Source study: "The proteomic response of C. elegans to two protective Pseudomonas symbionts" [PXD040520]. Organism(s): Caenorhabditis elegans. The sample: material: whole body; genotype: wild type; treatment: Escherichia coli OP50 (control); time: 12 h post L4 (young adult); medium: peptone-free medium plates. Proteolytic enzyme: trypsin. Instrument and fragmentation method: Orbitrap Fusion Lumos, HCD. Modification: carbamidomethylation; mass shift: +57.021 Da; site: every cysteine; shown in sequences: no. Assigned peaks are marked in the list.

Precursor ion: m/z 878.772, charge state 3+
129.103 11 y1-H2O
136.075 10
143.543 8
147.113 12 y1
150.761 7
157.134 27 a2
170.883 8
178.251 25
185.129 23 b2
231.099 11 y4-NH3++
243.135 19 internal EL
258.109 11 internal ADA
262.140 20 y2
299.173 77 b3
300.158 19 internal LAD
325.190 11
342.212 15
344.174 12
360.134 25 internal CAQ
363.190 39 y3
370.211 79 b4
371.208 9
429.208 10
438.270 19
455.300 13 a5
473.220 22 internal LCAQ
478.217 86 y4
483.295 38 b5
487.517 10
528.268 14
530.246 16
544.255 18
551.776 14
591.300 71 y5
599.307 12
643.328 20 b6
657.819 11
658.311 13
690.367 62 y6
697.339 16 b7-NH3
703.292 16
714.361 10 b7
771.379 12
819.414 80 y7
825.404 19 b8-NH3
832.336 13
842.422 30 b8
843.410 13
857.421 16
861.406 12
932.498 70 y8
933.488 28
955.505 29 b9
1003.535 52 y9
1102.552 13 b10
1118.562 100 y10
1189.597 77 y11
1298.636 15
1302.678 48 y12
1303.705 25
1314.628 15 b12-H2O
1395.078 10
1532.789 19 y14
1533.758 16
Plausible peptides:
#1 ALNALCAQLM(+15.99)TELADALEVLDTDK, 0.99
Calculated mass: 2633.2928 Da; Bonds covered: 21 of 23; Order not fixed by the main ion series: A1-L2, T11-E12